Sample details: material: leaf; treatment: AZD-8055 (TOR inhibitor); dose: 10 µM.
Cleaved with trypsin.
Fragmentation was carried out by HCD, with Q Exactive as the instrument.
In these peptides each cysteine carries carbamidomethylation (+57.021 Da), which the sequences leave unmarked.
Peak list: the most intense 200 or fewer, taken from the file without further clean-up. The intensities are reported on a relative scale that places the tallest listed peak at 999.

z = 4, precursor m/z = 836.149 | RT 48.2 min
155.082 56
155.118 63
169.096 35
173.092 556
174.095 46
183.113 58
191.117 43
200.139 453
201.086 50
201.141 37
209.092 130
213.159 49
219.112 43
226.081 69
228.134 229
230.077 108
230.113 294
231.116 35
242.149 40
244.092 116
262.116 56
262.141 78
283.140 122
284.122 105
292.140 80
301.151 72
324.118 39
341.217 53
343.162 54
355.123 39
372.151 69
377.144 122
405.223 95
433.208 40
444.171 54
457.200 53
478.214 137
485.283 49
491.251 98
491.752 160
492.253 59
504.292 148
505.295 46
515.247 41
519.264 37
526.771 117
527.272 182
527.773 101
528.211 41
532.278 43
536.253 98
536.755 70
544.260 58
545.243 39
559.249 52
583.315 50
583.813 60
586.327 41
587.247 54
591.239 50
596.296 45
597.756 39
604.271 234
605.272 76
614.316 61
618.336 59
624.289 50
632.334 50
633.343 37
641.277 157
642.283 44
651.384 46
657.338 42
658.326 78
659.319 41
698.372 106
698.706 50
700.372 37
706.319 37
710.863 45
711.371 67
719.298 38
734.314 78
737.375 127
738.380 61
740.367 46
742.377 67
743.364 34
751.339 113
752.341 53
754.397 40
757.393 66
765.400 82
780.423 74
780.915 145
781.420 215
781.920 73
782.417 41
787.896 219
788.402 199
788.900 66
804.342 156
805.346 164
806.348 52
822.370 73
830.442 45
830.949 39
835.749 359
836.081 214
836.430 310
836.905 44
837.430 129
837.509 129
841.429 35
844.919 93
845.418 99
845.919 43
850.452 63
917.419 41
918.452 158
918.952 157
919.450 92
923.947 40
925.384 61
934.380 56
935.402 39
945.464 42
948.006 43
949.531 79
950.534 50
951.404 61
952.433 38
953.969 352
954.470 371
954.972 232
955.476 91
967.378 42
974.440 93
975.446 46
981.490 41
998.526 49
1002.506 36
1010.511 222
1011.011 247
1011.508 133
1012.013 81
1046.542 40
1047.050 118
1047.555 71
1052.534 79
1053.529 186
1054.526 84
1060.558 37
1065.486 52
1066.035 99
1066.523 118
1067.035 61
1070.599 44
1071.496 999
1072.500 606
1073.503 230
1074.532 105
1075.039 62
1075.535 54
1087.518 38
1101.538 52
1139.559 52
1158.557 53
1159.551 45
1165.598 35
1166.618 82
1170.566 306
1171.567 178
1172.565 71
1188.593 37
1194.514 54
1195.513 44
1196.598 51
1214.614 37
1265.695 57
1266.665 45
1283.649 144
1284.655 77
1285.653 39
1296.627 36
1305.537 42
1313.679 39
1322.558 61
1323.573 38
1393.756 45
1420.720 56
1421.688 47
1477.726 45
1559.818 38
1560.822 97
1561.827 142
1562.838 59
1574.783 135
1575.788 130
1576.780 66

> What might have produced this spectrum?
NIDNFFAENEQLAFNPGHIVPGLYYSEDK
Certainty: firm

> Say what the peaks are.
[(1071.496, "y9"), (1072.500, "y9 M+1"), (173.092, "AE-28 internal"), (200.139, "a2"), (954.470, "y17^2 M+1"), (953.969, "y17^2"), (1170.566, "y10"), (1011.011, "y18^2 M+1"), (604.271, "b5"), (954.972, "y17^2 M+2"), (1073.503, "y9 M+2"), (228.134, "b2"), (1010.511, "y18^2"), (787.896, "y14^2"), (788.402, "y14^2 M+1"), (1171.567, "y10 M+1"), (805.346, "b7-17"), (918.452, "y16^2"), (918.952, "y16^2 M+1"), (641.277, "y5"), (804.342, "y6"), (504.292, "PGHIV internal"), (1283.649, "y11"), (478.214, "y4"), (1574.783, "y14"), (1011.508, "y18^2 M+2"), (1575.788, "y14 M+1"), (377.144, "DNF internal"), (244.092, "EN internal"), (751.339, "b6"), (230.077, "DN internal"), (1074.532, "y19^2"), (845.418, "y15^2 M+1"), (1066.035, "y19-17^2"), (536.253, "y9^2"), (405.223, "PGHI internal"), (974.440, "y8"), (844.919, "y15^2"), (919.450, "y16^2 M+2"), (955.476, "y17^2 M+3"), (1012.013, "y18^2 M+3"), (292.140, "PGH internal"), (734.314, "b6-17"), (262.141, "y2"), (1284.655, "y11 M+1"), (605.272, "b5 M+1"), (822.370, "b7"), (1172.565, "y10 M+2"), (536.755, "y9^2 M+1"), (226.081, "EN-18 internal"), (372.151, "NEQ internal"), (711.371, "y12^2 M+1"), (1576.780, "y14 M+2"), (788.900, "y14^2 M+2"), (1075.039, "y19^2 M+1"), (1322.558, "b11"), (155.082, "PG internal"), (262.116, "NF internal"), (1420.720, "y12"), (934.380, "b8-17"), (587.247, "b5-17"), (1194.514, "b10"), (444.171, "AENE internal"), (343.162, "b3"), (1075.535, "y19^2 M+2"), (752.341, "b6 M+1"), (457.200, "b4"), (806.348, "b7-17 M+1"), (201.086, "AE internal"), (213.159, "IV internal"), (975.446, "y8 M+1"), (505.295, "PGHIV internal M+1"), (174.095, "AE-28 internal M+1"), (1477.726, "y13"), (710.863, "y12^2"), (1195.513, "b10 M+1"), (642.283, "y5 M+1"), (191.117, "FA-28 internal"), (845.919, "y15^2 M+2"), (219.112, "FA internal"), (945.464, "y17-17^2"), (1305.537, "b11-17"), (917.419, "y7"), (242.149, "QL internal"), (1285.653, "y11 M+2"), (201.141, "a2 M+1")]